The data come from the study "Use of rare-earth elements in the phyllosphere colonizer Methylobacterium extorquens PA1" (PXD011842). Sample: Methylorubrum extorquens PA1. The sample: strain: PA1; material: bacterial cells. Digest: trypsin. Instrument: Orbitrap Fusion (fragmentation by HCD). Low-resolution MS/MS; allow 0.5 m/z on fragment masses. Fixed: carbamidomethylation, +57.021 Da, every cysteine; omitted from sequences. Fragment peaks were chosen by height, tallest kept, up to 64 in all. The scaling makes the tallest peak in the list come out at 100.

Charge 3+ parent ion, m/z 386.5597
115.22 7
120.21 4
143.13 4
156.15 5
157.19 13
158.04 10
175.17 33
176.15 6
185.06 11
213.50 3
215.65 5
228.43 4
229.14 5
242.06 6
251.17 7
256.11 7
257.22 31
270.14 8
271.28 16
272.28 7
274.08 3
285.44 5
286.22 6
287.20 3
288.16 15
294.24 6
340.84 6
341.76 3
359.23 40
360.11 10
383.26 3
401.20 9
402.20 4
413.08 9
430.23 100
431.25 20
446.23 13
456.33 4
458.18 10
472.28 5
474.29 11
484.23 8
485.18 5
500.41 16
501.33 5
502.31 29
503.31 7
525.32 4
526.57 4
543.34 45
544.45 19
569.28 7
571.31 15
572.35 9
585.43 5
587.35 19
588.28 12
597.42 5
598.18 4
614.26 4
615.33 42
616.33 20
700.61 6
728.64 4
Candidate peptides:
#1 ERDTLLAALR	firm
Formula: C49H88N16O16
Precursor error: +0.7 ppm
Intensity explained: 59%
Cleavages seen: 8 of 9
From protein: Uncharacterized protein (BK022_10285, A0A1S1P6N6)
Position in protein: 12-21
Interpreted peaks:
- 157.19: y1-H2O
- 175.17: y1
- 270.14: y2-H2O
- 271.28: y2-NH3
- 286.22: b2
- 288.16: y2
- 359.23: y3
- 360.11: y3 isotope
- 401.20: b3
- 430.23: y4
- 431.25: y4 isotope
- 474.29: a4
- 484.23: b4-H2O
- 502.31: b4
- 503.31: b4 isotope
- 543.34: y5
- 544.45: y5 isotope
- 615.33: b5
- 616.33: b5 isotope